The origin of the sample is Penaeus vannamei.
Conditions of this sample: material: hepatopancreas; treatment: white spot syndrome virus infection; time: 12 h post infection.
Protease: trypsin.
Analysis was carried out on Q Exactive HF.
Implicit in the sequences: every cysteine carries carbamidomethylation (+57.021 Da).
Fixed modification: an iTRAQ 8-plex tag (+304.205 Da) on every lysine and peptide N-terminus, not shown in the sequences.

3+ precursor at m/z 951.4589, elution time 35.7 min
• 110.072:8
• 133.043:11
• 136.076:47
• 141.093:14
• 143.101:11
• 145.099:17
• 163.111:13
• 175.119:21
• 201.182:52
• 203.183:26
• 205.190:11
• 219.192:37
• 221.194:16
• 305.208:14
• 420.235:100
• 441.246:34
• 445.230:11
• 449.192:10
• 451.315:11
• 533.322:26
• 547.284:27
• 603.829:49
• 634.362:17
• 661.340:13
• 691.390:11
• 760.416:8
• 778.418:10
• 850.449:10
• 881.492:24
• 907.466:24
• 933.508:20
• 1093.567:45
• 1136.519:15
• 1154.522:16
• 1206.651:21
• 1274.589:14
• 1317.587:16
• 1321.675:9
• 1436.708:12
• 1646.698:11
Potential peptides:
1. DITGSECSYVDDLPDKNCR (99%)
Calculated mass: 2851.3578 Da
Precursor error: -1.0 ppm
Intensity explained: 67%
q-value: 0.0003
Neutral mass: 2851.355 Da
Stretches of unproven order: C7-S8, P14-D15, N17-C18
Annotated peaks:
* 133.043 = immonium C(cam)
* 136.076 = immonium Y
* 175.119 = y1
* 420.235 = b1
* 441.246 = y4++
* 449.192 = y3
* 533.322 = b2
* 547.284 = y6++
* 603.829 = y7++
* 634.362 = b3
* 661.340 = y8++
* 691.390 = b4
* 760.416 = b5-H2O
* 778.418 = b5
* 881.492 = y4
* 907.466 = b6
* 1093.567 = y6
* 1136.519 = b8-H2O
* 1154.522 = b8
* 1206.651 = y7
* 1317.587 = b9
* 1321.675 = y8
* 1436.708 = y9
* 1646.698 = b12